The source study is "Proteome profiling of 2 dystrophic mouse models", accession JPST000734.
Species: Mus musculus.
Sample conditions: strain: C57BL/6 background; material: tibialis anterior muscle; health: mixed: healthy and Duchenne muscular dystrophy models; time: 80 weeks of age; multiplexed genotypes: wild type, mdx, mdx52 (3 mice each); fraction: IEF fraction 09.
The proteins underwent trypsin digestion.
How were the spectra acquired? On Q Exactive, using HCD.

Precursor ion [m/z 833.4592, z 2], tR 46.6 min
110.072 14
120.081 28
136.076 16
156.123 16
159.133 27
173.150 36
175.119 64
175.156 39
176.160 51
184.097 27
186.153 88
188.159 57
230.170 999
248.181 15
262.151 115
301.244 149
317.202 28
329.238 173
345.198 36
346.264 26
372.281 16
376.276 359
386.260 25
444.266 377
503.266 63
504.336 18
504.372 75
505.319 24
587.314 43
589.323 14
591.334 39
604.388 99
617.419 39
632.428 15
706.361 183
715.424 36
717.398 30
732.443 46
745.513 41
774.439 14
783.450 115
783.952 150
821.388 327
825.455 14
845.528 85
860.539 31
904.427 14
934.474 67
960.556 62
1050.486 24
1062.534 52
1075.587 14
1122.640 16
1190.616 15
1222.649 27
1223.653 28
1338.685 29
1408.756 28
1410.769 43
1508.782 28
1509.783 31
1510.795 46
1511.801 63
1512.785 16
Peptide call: [TMT6plex]-VDFDDIQK[Succinyl]K[TMT6plex]
Confidence: probable
Other candidates: -
PTMs: a TMT 6/10/11-plex tag on the N-terminus, succinylation on K8 and a TMT 6/10/11-plex tag on K9
Elemental formula: C69[13C]8H122N14[15N]2O24
Precursor mass error: +0.7 ppm
Protein: Troponin T, fast skeletal muscle (Tnnt3, Q9QZ47)
Position in protein: 68-76
Taxon: Mus musculus
Observed mass: 1664.904 Da
Peak assignments:
* 120.081 = Imm-F
* 230.170 = intact tag
* 301.244 = a1
* 329.238 = b1
* 376.276 = y1
* 444.266 = b2
* 591.334 = b3
* 604.388 = y2
* 706.361 = b4
* 715.424 = y3-17
* 732.443 = y3
* 821.388 = b5
* 845.528 = y4
* 934.474 = b6
* 960.556 = y5
* 1062.534 = b7
* 1075.587 = y6
* 1222.649 = y7
* 1223.653 = y7+i